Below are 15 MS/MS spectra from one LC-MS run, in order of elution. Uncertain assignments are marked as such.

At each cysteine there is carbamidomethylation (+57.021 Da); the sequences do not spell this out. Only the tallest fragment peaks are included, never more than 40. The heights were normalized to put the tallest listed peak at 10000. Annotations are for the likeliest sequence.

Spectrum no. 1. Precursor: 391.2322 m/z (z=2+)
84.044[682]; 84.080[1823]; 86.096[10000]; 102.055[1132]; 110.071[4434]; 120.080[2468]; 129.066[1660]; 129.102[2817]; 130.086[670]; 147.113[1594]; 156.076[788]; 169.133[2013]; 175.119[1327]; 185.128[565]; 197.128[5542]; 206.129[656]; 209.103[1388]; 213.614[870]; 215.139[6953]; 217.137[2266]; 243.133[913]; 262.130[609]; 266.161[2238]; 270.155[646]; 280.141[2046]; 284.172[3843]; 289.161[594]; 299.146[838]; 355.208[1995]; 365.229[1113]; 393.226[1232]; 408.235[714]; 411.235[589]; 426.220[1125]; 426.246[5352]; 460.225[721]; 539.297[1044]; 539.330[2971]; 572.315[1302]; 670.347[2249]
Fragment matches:
mz,ion
147.113,y1+
284.172,y2+
355.208,y3+
426.246,y4+
539.330,y5+
243.133,b2+
129.102,y1-H2O+
130.086,y1-NH3+
266.161,y2-H2O+
408.235,y4-H2O+
102.055,a1+
215.139,a2+
185.128,internal IA
209.103,internal AH
280.141,internal AAH
393.226,internal IAAH
84.044,imm E-H2O
84.080,imm K-NH3
86.096,imm L/I
110.071,imm H
Sequence: EIIAAHK 45%; else ELIAAHK 45%
The I/L forms fit the peaks equally well.
Observed mass: 780.450 Da

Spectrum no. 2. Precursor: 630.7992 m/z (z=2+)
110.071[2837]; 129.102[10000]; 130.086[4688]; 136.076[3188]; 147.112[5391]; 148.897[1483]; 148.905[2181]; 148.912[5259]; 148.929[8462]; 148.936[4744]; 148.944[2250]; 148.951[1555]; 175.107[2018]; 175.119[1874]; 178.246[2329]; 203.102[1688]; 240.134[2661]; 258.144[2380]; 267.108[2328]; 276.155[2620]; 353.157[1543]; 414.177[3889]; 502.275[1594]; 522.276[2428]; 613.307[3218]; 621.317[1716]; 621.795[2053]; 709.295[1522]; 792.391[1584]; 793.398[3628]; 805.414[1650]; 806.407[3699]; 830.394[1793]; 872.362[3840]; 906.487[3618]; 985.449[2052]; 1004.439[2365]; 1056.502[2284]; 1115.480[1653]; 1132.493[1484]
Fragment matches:
mz,ion
147.112,y1+
276.155,y2+
872.362,b6+
985.449,b7+
129.102,y1-H2O+
130.086,y1-NH3+
258.144,y2-H2O+
621.795,precursor-H2O++
136.076,imm Y
Sequence: ERM[Oxidation]YEFLEK 65%
Observed mass: 1259.584 Da

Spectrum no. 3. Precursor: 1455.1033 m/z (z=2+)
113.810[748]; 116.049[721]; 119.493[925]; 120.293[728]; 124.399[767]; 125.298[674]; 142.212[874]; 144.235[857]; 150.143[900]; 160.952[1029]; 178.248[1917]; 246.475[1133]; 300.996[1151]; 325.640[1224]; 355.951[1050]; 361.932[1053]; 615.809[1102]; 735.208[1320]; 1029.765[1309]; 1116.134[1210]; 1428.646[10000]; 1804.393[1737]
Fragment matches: none
Sequence: no confident match
Observed mass: 2908.192 Da

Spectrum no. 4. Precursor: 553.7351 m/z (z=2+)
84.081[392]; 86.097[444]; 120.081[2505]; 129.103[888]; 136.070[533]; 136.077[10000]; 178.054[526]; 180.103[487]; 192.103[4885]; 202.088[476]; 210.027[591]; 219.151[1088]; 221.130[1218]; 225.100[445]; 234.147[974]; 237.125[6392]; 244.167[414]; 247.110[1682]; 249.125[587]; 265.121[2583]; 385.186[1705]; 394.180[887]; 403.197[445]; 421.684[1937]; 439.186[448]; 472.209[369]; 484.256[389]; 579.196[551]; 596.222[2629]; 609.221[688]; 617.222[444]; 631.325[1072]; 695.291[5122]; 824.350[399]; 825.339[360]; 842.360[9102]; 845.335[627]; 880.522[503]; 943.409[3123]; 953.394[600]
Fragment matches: none
Sequence: no confident match
Observed mass: 1105.456 Da

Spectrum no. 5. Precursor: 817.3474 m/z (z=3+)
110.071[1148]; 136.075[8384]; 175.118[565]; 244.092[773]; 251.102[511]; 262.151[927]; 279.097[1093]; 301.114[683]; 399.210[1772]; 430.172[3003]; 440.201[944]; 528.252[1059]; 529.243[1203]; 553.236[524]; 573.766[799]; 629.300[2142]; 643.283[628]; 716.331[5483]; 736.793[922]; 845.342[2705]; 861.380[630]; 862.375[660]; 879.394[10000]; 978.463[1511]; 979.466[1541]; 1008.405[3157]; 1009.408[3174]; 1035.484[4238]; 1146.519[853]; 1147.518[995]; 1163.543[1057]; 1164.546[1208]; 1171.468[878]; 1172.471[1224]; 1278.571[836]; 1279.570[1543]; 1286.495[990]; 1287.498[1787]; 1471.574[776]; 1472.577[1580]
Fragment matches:
mz,ion
175.118,y1+
262.151,y2+
399.210,y3+
528.252,y4+
629.300,y5+
716.331,y6+
879.394,y7+
440.201,y7++
978.463,y8+
1035.484,y9+
1163.543,y10+
1278.571,y11+
430.172,b3+
529.243,b4+
643.283,b5+
845.342,b7+
1008.405,b8+
1171.468,b9+
1286.495,b10+
1471.574,b12+
861.380,y7-H2O+
862.375,y7-NH3+
1146.519,y10-NH3+
573.766,y10-NH3++
244.092,internal DQ
251.102,internal YS
279.097,internal DY
301.114,internal DQG
110.071,imm H
136.075,imm Y
979.466,y8+ iso1
1009.408,b8+ iso1
1147.518,y10-NH3+ iso1
1164.546,y10+ iso1
1172.471,b9+ iso1
1279.570,y11+ iso1
1287.498,b10+ iso1
1472.577,b12+ iso1
Sequence: YEHVNSDYYDQGVYSTEHSR via the M+1 peak 90%
Monoisotopic mass: 2448.0254 Da; Observed mass: 2449.020 Da (M+1 peak); Order taken from the database: Y1-H3, S6-D7

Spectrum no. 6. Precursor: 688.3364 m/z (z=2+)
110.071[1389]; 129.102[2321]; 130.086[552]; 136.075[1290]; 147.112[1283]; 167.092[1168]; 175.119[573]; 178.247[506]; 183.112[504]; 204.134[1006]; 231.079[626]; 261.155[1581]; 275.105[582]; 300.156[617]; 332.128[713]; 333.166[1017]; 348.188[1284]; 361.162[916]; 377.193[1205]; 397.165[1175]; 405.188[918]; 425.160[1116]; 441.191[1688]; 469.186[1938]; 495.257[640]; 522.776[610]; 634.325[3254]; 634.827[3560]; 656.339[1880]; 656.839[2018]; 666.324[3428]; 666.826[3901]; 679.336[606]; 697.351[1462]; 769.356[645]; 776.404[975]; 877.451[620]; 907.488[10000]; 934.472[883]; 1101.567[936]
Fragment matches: none
Sequence: no confident match
Observed mass: 1374.658 Da

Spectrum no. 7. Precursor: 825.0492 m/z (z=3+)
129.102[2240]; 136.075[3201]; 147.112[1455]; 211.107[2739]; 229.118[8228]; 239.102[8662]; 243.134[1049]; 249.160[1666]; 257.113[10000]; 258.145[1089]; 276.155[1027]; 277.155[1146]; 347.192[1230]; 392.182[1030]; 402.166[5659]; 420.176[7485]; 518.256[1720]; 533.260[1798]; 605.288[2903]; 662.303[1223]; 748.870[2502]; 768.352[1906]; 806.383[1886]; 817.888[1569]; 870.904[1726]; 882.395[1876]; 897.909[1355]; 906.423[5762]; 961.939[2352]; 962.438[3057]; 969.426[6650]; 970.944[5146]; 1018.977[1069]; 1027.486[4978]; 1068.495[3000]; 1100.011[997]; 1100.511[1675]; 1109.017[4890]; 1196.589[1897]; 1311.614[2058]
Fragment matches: none
Sequence: unidentified
Observed mass: 2472.126 Da

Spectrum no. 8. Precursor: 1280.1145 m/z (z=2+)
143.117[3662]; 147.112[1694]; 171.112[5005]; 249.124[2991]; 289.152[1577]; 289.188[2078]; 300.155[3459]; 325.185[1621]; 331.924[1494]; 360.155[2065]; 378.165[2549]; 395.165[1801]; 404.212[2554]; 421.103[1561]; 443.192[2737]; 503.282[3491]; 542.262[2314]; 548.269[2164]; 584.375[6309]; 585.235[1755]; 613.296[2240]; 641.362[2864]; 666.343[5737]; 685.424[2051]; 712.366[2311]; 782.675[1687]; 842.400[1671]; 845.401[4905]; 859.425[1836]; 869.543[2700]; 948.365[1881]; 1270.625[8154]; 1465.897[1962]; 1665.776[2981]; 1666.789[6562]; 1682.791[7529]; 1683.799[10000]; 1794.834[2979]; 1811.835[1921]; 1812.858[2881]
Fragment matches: none
Sequence: no confident match
Observed mass: 2558.214 Da

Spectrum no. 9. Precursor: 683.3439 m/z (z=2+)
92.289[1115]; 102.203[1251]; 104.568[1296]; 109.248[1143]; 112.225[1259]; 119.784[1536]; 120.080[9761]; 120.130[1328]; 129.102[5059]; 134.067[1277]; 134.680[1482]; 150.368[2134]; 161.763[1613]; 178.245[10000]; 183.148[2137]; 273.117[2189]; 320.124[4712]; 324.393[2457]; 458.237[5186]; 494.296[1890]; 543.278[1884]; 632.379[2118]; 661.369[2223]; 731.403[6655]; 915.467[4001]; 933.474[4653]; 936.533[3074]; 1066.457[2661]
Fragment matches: none
Sequence: no peptide assigned
Observed mass: 1364.673 Da

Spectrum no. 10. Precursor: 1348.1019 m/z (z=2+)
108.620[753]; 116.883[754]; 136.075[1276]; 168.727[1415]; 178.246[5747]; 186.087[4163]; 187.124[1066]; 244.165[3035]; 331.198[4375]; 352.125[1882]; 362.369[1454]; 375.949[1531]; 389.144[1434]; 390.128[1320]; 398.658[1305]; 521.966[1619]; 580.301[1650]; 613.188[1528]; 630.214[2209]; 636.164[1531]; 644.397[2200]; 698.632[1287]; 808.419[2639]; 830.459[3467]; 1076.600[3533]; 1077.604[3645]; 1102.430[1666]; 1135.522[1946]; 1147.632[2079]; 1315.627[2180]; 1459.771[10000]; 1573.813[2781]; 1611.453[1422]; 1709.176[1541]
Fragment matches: none
Sequence: not identified
Observed mass: 2694.189 Da

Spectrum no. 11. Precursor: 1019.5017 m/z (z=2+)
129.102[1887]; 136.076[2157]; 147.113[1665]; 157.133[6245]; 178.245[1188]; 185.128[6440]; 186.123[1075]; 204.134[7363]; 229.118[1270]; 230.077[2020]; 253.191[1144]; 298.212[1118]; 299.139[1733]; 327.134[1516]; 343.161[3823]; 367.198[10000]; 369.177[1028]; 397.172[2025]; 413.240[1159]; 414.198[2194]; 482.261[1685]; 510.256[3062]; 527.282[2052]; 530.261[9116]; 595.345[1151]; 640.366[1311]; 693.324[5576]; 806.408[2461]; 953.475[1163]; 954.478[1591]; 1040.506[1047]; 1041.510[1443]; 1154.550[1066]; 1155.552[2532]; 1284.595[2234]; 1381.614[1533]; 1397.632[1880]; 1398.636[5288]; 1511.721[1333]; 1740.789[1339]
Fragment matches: none
Sequence: none found
Observed mass: 2036.989 Da
Part of the spectrum fits: ALIDNLNENSFLYYYGK, 2+, precursor 1019.00. Ions: y1+ 147.113, b2+ 185.128, y2+ 204.134, b3+ 298.212, y3+ 367.198, b4+ 413.240, b5+ 527.282, y4+ 530.261, b6+ 640.366, y5+ 693.324, y6+ 806.408, y7+ 953.475, y8+ 1040.506, y9+ 1154.550, y11+ 1397.632

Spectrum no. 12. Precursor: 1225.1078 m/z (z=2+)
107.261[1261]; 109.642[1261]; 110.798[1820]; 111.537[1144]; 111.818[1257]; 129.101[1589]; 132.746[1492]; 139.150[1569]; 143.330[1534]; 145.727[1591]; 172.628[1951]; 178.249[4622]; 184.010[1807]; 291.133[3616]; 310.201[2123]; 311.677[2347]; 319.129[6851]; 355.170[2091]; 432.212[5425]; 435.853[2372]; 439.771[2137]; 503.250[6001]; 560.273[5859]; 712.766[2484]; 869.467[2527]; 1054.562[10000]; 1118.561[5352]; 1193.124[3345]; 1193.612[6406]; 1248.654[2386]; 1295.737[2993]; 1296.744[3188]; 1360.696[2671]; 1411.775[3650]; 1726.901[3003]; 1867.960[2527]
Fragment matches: none
Sequence: none found
Observed mass: 2448.201 Da

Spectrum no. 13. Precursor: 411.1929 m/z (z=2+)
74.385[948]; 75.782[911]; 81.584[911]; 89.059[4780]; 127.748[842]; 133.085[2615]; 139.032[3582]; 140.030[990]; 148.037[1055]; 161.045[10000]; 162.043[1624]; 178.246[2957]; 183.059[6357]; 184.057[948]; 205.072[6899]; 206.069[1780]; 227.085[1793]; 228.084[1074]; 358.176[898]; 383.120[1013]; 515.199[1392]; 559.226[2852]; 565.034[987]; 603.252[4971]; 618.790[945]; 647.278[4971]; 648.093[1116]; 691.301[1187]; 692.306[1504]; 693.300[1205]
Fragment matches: none
Sequence: unknown
Observed mass: 820.371 Da

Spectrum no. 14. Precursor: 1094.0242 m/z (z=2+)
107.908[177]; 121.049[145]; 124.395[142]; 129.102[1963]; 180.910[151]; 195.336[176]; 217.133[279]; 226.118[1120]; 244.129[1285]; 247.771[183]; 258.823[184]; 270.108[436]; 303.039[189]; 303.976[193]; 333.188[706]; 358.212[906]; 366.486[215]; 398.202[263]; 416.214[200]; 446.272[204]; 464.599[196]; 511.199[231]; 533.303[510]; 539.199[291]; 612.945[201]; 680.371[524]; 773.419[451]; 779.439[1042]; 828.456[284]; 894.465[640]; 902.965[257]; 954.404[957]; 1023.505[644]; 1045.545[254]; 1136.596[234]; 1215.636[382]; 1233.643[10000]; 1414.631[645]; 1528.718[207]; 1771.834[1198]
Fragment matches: none
Sequence: no confident match
Observed mass: 2186.034 Da

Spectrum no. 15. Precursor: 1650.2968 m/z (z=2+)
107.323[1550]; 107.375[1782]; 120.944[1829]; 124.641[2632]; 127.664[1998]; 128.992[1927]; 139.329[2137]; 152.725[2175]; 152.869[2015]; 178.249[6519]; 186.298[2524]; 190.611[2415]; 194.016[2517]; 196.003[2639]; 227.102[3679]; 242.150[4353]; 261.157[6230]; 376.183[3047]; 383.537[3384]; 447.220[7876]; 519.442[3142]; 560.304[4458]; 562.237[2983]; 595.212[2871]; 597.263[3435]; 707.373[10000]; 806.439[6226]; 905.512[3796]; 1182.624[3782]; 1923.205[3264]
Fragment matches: none
Sequence: unknown
Observed mass: 3298.579 Da

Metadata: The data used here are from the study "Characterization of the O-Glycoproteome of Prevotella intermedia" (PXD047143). The sample was sourced from Prevotella intermedia ATCC 25611 = DSM 20706. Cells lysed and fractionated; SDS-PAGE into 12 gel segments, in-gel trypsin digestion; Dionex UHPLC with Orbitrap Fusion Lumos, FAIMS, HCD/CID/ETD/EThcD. The sample: strain: ATCC 25611. Protein digestion was performed with trypsin. Instrument of acquisition: Orbitrap Fusion Lumos.